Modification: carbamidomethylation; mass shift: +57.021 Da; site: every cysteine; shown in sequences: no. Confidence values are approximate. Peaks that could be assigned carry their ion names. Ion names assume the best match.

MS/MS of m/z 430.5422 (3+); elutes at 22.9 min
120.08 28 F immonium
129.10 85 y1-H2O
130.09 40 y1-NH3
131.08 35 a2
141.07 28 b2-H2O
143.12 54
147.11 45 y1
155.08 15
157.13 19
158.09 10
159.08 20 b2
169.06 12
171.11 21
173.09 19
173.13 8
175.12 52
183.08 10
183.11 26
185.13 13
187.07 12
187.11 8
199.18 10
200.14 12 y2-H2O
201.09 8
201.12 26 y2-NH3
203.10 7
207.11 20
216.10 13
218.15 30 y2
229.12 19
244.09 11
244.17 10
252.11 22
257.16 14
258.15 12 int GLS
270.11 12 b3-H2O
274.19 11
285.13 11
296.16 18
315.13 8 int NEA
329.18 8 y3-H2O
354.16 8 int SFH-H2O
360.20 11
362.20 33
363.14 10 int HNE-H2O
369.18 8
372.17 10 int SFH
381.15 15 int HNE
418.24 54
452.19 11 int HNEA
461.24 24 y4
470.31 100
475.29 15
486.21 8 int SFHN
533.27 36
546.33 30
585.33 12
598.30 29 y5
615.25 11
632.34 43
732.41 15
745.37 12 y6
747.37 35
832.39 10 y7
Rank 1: GTEGLSFHNEAK
Confidence in the match: 0.99
Formula: C55H84N16O20
Precursor mass error: -0.0 ppm
Matched intensity: 38%
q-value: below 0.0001
Protein match: Secreted 5'-nucleotidase (PMI0047, B4F2Y3)
Location: 195-206
Likely interfering peptide: LDVDTAAR (2+, m/z 430.73): 175.12 = y1, 418.24 = y4, 533.27 = y5, 632.34 = y6, 747.37 = y7

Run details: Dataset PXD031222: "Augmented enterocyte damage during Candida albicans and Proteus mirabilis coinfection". The study covers Candida albicans and Proteus mirabilis HI4320. Sample conditions: strain: HI4320; medium: KBM cell culture medium; treatment: none (unconditioned medium); time: 5 h. The peptides come from proteins digested with trypsin. Measured on Q Exactive HF.